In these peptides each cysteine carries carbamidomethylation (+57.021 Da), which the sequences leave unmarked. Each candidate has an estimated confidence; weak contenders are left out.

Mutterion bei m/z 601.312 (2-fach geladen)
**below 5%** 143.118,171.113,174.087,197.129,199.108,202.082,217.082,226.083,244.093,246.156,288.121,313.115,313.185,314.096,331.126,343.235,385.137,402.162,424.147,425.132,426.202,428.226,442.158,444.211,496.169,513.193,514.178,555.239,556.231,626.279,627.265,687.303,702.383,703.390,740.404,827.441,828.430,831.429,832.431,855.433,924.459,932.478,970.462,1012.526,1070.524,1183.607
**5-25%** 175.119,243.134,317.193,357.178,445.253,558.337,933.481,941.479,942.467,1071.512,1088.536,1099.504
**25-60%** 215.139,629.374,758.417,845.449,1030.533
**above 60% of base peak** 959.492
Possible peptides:
- LENSEALQAAR, very strong, 99%
Molecular formula: C49H84N16O19
Theoretical neutral mass: 1200.6099 Da
Bond coverage: 10 of 10
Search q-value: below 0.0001
Source protein: Mitochondrial import inner membrane translocase subunit TIM44 (LOC113495777, A0A7E5VQA4)
Position in protein: 82-92
Species: Trichoplusia ni
Measured neutral mass: 1200.609 Da
Order not shown by the fragments: none
Peak assignments: 175.119: y1 | 246.156: y2 | 317.193: y3 | 445.253: y4 | 558.337: y5 | 629.374: y6 | 758.417: y7 | 845.449: y8 | 959.492: y9 | 1088.536: y10 | 243.134: b2 | 357.178: b3 | 444.211: b4 | 428.226: y4-NH3 | 740.404: y7-H2O | 827.441: y8-H2O | 828.430: y8-NH3 | 941.479: y9-H2O | 942.467: y9-NH3 | 1070.524: y10-H2O | 1071.512: y10-NH3 | 426.202: b4-H2O | 555.239: b5-H2O | 556.231: b5-NH3 | 626.279: b6-H2O | 627.265: b6-NH3 | 215.139: a2 | 174.087: internal-NS-CO | 202.082: internal-NS | 217.082: internal-SE | 226.083: internal-EN-H2O | 244.093: internal-EN | 288.121: internal-SEA | 313.115: internal-ENS-H2O | 313.185: internal-ALQ | 331.126: internal-ENS | 402.162: internal-NSEA

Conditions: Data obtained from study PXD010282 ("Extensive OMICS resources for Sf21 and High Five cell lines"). Organisms in this study: Spodoptera frugiperda and Trichoplusia ni. Sample details: strain: High Five; material: cells; extract: tryptic peptides, high pH reversed-phase prefractionated; method: MaxQuant Andromeda peak list, HCD FTMS. The protease used was trypsin. Note that fragments of known charge are reported as if singly charged.